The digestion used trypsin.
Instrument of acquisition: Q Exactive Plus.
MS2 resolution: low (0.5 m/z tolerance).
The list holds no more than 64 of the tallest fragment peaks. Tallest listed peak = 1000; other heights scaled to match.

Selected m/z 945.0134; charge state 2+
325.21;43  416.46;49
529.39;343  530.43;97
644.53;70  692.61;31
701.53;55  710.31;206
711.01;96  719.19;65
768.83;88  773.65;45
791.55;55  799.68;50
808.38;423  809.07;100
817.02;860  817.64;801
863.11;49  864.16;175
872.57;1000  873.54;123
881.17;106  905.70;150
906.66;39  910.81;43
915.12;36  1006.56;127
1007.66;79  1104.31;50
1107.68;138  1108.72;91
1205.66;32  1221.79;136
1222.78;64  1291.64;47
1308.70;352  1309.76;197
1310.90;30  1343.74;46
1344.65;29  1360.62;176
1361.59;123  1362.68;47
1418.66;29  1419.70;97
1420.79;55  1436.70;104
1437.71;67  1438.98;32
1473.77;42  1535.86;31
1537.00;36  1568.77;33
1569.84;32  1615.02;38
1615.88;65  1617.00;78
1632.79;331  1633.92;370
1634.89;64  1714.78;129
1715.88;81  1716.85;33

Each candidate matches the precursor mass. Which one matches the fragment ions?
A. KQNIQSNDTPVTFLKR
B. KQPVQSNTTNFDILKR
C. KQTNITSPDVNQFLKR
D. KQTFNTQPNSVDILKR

KQPVQSNTTNFDILKR, option B. Matched fragment ions of the b and y series: 6 for A, 19 for B, 7 for C and 11 for D.

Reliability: near certain, 99%
Annotation: 416.46 [y(3)], 529.39 [y(4)], 530.43 [y(4) 13C], 644.53 [y(5)], 768.83 [y(13) 2+], 791.55 [y(6)], 817.02 [y(14) 2+], 881.17 [y(15) 2+], 905.70 [y(7)], 906.66 [y(7) 13C], 1006.56 [y(8)], 1007.66 [y(8) 13C], 1107.68 [y(9)], 1108.72 [y(9) 13C], 1221.79 [y(10)], 1222.78 [y(10) 13C], 1291.64 [y(11)-NH3], 1308.70 [y(11)], 1309.76 [y(11) 13C], 1343.74 [b(12)-NH3], 1344.65 [b(12)-NH3 13C], 1360.62 [b(12)], 1361.59 [b(12) 13C], 1418.66 [y(12)-H2O], 1419.70 [y(12)-NH3], 1420.79 [y(12)-NH3 13C], 1436.70 [y(12)], 1437.71 [y(12) 13C], 1473.77 [b(13)], 1535.86 [y(13)], 1537.00 [y(13) 13C], 1568.77 [b(14)-H2O], 1615.02 [y(14)-H2O], 1615.88 [y(14)-NH3], 1617.00 [y(14)-NH3 13C], 1632.79 [y(14)], 1633.92 [y(14) 13C], 1714.78 [b(15)], 1715.88 [b(15) 13C]